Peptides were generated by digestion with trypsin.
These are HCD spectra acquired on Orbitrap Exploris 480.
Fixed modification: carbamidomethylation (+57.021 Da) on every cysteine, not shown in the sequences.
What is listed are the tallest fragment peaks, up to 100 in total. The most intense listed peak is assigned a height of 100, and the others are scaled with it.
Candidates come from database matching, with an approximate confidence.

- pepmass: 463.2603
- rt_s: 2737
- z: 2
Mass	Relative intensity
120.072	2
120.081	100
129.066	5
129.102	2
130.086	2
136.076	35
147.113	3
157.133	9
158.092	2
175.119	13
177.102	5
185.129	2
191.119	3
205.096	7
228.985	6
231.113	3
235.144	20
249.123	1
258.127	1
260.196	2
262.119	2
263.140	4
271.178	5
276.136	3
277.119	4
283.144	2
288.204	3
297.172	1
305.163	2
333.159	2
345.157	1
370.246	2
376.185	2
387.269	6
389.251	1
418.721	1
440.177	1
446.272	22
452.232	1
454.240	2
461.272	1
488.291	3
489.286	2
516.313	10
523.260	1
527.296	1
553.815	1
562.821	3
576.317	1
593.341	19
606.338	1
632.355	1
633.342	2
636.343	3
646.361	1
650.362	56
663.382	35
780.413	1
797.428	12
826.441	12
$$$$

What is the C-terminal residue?
R, that is, arginine.

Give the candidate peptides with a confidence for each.
VYFEVIR (very high)

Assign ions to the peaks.
immonium F at 120.081, immonium Y at 136.076, y1-17 at 158.092, y1 at 175.119, a2 at 235.144, internal-FE-28 at 249.123, b2 at 263.140, y2-17 at 271.178, internal-FE at 277.119, y2 at 288.204, y3-17 at 370.246, internal-FEV at 376.185, y3 at 387.269, y4 at 516.313, y5-17 at 646.361, y5 at 663.382, y6 at 826.441